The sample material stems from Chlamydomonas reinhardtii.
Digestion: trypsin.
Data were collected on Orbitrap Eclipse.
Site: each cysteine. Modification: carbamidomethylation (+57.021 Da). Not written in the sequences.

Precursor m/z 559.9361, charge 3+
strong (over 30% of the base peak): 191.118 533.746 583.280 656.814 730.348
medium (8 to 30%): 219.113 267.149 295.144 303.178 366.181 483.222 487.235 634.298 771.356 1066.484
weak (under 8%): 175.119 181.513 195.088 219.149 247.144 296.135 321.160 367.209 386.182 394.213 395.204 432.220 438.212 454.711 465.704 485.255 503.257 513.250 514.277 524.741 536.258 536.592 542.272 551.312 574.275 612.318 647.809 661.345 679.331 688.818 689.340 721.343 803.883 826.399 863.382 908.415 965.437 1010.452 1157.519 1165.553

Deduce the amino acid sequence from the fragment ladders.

Precursor neutral mass is 1676.786 Da (m/z 559.9361, charge state 3+).

Series: y; read from: C-terminus; start: water plus a proton (19.018):
y1 175.119: +156.101 = R
y2 303.178: +128.059 = Q
y3 432.220: +129.042 = E
y4 503.257: +71.037 = A
y5 634.298: +131.041 = M
y6 771.356: +137.058 = H
y7 908.415: +137.059 = H
y8 965.437: +57.022 = G
y9 1066.484: +101.047 = T
y10 1165.553: +99.069 = V
From the final y ion to the whole peptide (MH+): 512.24 = an open gap

The b ions, taken from the N-terminus, build up from a proton (1.007):
b2 219.113: +218.106 = a gap, perhaps A + F
b3 366.181: +147.068 = F
b4 513.250: +147.069 = F
b5 612.318: +99.068 = V

Sequence with mass gaps: (218.106 Da)FFVTGHHMAEQR.

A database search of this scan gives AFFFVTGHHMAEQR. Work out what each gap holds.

Gap 218.106 -> AF (218.106)
Whole peptide: calculated 1676.788 Da, measured 1676.786.

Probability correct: 0.99
Interpreted peaks: 175.119: y1; 191.118: a2; 195.088: GH internal; 219.113: b2; 219.149: FV-CO internal; 247.144: FV internal; 267.149: FF-CO internal; 295.144: FF internal; 296.135: TGH internal; 303.178: y2; 366.181: b3; 386.182: y6++; 394.213: FFV internal; 395.204: VTGH internal; 432.220: y3; 438.212: y11+++; 454.711: y7++; 483.222: y8++; 485.255: a4; 487.235: y12+++; 503.257: y4; 513.250: b4; 524.741: y9-H2O++; 533.746: y9++; 536.258: y13+++; 536.592: y13+++ isotope; 574.275: y10-H2O++; 583.280: y10++; 612.318: b5; 634.298: y5; 647.809: y11-H2O++; 656.814: y11++; 721.343: y12-H2O++; 730.348: y12++; 771.356: y6; 803.883: y13++; 908.415: y7; 965.437: y8; 1066.484: y9; 1165.553: y10